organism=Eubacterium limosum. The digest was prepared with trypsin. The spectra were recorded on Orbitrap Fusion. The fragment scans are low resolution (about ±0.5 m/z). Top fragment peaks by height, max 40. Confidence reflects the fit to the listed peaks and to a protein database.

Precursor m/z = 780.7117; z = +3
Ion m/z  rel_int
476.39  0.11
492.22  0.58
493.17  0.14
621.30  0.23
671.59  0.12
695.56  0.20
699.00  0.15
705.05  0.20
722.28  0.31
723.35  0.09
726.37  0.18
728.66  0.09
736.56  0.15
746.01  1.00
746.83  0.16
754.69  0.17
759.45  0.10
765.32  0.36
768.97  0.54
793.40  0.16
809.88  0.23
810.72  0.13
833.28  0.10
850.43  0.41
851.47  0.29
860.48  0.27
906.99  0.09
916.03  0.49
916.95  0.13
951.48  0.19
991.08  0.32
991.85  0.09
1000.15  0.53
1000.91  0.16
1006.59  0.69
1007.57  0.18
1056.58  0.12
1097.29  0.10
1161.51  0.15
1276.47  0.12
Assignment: DLIGTDAFQEADITGATEPFTK
Match confidence: 0.99
Modified residues: none | Molecular formula: C103H158N24O38 | Theoretical neutral mass: 2339.1169 Da | Error: -1.5 ppm | Bond coverage: 11 of 21 | Precursor neutral mass: 2339.113 Da | Order not shown by the fragments: D1-L2, G4-F8, Q9-A11, P19-K22
Fragment matches: 476.39 = y9²⁺, 492.22 = y4, 493.17 = y4 13C, 621.30 = y5, 695.56 = b13²⁺, 722.28 = y6, 723.35 = y6 13C, 746.01 = b14²⁺, 754.69 = y14²⁺, 765.32 = b15-H2O²⁺, 793.40 = y7, 809.88 = b16²⁺, 850.43 = y8, 851.47 = y8 13C, 860.48 = b17²⁺, 916.03 = b18-H2O²⁺, 951.48 = y9, 991.08 = y19-H2O²⁺, 1000.15 = y19²⁺, 1056.58 = y20²⁺, 1161.51 = b11, 1276.47 = b12